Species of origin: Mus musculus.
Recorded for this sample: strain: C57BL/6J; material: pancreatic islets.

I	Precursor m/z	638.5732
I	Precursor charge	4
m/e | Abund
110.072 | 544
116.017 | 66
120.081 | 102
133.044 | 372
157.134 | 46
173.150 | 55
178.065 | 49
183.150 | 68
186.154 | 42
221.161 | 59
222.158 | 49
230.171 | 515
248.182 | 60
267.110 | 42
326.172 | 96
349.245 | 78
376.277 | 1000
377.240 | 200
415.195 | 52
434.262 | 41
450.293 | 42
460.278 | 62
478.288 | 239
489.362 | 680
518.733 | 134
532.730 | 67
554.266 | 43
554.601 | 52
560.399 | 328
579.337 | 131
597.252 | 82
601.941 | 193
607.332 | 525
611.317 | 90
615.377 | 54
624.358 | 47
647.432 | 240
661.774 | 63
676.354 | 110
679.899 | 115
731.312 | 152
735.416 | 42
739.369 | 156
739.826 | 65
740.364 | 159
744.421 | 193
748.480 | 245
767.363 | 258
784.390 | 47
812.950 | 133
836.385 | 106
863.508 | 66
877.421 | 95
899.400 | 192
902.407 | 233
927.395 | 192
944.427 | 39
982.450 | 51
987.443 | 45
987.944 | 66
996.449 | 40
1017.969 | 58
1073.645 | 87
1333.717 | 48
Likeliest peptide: (tmt)-FTEC(cam)C(cam)HEERPLN(deam)TSALK(tmt)
ID confidence: 99%
Mods: a TMT 6/10/11-plex tag on the N-terminus, carbamidomethylation on C4, carbamidomethylation on C5, deamidation on N12 and a TMT 6/10/11-plex tag on K17; Matched intensity: 85%; Cleavages seen: 15 of 16; Protein's organism: Mus musculus; Measured neutral mass: 2550.264 Da; Stretches of unproven order: P10-L11
Assigned peaks: 376.277 (y1); 489.362 (y2); 560.399 (y3); 647.432 (y4); 748.480 (y5); 863.508 (y6); 1073.645 (y8); 615.377 (y9 2+); 679.899 (y10 2+); 744.421 (y11 2+); 812.950 (y12 2+); 377.240 (b1); 478.288 (b2); 607.332 (b3); 767.363 (b4); 927.395 (b5); 532.730 (b6 2+); 597.252 (b7 2+); 661.774 (b8 2+); 739.826 (b9 2+); 902.407 (b12 2+); 601.941 (b12 3+); 996.449 (b14 2+); 735.416 (y11-H2O 2+); 460.278 (b2-H2O); 731.312 (b9-NH3 2+); 836.385 (b11-NH3 2+); 944.427 (b13-NH3 2+); 987.443 (b14-H2O 2+); 349.245 (a1); 450.293 (a2); 579.337 (a3); 739.369 (a4); 899.400 (a5); 267.110 (internal-HE); 326.172 (internal-PLN(deam)); 415.195 (internal-EER); 110.072 (imm. H); 120.081 (imm. F); 133.044 (imm. C(cam)); 230.171 (whole tag); 987.944 (b14-H2O 2+ iso1)